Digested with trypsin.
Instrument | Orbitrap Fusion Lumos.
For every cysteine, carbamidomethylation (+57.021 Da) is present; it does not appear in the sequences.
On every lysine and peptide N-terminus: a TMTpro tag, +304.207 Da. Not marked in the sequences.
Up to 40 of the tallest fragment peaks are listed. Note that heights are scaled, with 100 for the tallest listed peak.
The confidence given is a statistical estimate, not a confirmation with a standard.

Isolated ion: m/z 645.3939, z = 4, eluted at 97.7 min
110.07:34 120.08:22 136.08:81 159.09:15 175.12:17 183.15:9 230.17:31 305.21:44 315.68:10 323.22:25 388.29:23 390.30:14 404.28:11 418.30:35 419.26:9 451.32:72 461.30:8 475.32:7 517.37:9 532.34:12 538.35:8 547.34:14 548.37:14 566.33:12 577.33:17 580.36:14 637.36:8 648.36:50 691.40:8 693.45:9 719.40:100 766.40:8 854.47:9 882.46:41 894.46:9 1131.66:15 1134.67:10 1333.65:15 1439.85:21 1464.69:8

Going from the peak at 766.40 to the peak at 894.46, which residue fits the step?
The peaks are 128.06 apart, matching glutamine (Q) with residue mass 128.06.

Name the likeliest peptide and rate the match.
NFAEQLKPLVHLEK [99%]

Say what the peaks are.
110.07,immonium H
120.08,immonium F
305.21,tag ion
419.26,b1
451.32,y1
566.33,b2
580.36,y2
637.36,b3
693.45,y3
766.40,b4
894.46,b5
1439.85,b7